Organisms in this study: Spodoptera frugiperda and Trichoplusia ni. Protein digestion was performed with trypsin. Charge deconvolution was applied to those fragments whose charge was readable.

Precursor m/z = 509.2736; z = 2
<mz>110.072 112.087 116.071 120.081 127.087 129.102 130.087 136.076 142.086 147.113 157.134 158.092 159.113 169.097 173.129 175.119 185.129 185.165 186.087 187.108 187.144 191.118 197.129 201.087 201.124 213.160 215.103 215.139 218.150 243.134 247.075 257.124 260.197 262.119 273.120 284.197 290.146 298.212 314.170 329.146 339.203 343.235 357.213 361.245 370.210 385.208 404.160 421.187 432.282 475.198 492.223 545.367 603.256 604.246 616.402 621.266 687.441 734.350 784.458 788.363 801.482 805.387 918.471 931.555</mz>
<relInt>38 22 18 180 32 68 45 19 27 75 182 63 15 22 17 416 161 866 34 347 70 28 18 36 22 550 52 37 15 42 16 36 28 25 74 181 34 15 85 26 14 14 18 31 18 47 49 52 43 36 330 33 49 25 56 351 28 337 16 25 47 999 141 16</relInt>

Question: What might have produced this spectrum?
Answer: VLALEAMDR
Match probability: 99%

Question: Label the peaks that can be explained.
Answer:
805.387,y7
185.165,a2
213.160,b2
175.119,y1
621.266,y5
734.350,y6
492.223,y4
157.134,internal LA-28
284.197,b3
185.129,internal LA
918.471,y8
314.170,internal ALE
273.120,y2-17
158.092,y1-17
421.187,y3
603.256,y5-18
404.160,y3-17
385.208,internal ALEA
243.134,internal LE
215.139,internal LE-28
201.087,internal EA
475.198,y4-17
290.146,y2
788.363,y7-17
112.087,immonium R-17
247.075,internal MD
298.212,internal LAL

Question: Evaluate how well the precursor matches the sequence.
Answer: The calculated value is m/z 509.2735, and the resulting error is +0.2 ppm.

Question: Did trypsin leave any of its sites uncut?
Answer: Zero missed sites.

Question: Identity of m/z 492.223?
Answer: Ion y4 is the peak at m/z 492.223: the last 4 residues (AMDR), charge 1+.